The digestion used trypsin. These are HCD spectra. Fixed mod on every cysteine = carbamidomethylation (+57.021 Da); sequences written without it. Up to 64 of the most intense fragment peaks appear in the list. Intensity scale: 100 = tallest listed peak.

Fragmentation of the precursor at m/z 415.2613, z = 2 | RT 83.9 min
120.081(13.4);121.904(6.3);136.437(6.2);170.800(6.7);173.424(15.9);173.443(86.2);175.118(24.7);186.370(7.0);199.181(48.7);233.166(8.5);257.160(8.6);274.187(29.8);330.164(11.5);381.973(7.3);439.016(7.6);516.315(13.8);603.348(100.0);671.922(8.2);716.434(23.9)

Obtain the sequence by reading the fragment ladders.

Precursor (2+) at m/z 415.2613: neutral mass 828.508 Da.

Stepping through the y ions from the C-terminus, beginning from water plus a proton (19.018):
y1 175.118: +156.100 = R
y2 274.187: +99.069 = V
y4 516.315: +242.128 = a gap that fits E + L/I, or K + N (order open)
y5 603.348: +87.033 = S
y6 716.434: +113.086 = L/I
Last y -> MH+ (whole peptide): 113.08 = L/I

Result: LLS<242.128>VR, incomplete where a mass is shown. Read L as L or I.

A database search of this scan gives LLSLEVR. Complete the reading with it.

242.128 = LE (calculated 242.127)
Its calculated mass is 828.507 Da, and the precursor gives 828.508.

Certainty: highly likely
Interpreted peaks:
- y1, 175.118
- y2, 274.187
- y4, 516.315
- y5, 603.348
- y6, 716.434
- y2-NH3, 257.160
- a2, 199.181
- int. SLE, 330.164